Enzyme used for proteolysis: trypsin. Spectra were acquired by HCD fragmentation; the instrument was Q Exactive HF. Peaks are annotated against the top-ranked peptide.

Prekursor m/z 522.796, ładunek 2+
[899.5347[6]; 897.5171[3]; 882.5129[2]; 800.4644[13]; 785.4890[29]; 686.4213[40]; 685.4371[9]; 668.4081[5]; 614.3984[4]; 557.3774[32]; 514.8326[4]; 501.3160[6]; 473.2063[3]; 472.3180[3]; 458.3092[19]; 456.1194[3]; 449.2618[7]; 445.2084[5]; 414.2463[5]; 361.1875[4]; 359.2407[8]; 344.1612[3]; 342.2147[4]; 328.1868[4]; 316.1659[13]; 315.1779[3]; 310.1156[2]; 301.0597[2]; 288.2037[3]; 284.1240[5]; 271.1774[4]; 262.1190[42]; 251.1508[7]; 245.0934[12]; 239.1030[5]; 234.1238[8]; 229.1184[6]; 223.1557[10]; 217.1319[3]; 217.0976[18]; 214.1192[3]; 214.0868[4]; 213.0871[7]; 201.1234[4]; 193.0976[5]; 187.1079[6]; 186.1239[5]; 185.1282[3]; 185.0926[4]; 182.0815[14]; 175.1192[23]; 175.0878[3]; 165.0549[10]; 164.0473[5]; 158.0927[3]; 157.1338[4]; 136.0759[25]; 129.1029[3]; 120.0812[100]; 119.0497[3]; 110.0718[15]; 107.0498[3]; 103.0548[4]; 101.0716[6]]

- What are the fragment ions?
  175.1192 (y1+ +R); 501.3160 (y4+ +NLV); 614.3984 (y5+ +I); 685.4371 (y6+ +A); 800.4644 (y7+ +D); 897.5171 (y8+ +P); 449.2618 (y8++); 158.0927 (y1-NH3+); 668.4081 (y6-NH3+); 217.1319 (a2+); 284.1240 (int. PDA); 120.0812 (imm F)

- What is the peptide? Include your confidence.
  FPDAINLVR
Match confidence: strong, 95%

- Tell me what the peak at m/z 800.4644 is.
  The signal at m/z 800.4644 is annotated y7+: the last 7 residues (DAINLVR), charge 1+.